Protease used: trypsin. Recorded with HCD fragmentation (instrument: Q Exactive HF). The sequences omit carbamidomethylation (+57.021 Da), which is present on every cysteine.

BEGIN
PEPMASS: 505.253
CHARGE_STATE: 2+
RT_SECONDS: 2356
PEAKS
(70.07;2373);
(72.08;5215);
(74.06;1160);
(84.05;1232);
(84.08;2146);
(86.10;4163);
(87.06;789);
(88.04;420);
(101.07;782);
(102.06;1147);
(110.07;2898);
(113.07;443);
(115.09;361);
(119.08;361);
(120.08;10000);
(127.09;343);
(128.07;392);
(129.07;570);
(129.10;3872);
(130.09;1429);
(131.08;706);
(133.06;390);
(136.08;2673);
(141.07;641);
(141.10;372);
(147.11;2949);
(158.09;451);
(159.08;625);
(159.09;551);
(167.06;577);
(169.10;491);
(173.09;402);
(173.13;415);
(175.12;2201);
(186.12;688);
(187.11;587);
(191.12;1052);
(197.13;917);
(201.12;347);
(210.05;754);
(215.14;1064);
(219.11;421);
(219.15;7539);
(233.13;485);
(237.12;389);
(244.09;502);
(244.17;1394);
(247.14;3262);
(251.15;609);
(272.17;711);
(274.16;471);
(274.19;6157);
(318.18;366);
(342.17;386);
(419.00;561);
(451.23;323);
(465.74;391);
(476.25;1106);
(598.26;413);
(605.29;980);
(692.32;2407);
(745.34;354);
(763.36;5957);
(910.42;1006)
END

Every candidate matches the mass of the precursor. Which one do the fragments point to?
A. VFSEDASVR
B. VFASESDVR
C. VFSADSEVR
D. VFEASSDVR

B, that is, VFASESDVR.

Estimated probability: 99%
Fragment assignments: immonium V = 72.08 | immonium E-H2O = 84.05 | immonium D = 88.04 | immonium E = 102.06 | immonium F = 120.08 | internal AS-CO = 131.08 | internal AS-H2O = 141.07 | y1-NH3+ = 158.09 | internal AS = 159.08 | y1+ = 175.12 | internal FA-CO = 191.12 | internal FA = 219.11 | a2+ = 219.15 | b2+ = 247.14 | y2+ = 274.19 | b3+ = 318.18 | y4+ = 476.25 | y5+ = 605.29 | y6+ = 692.32 | y7-H2O+ = 745.34 | y7+ = 763.36 | y8+ = 910.42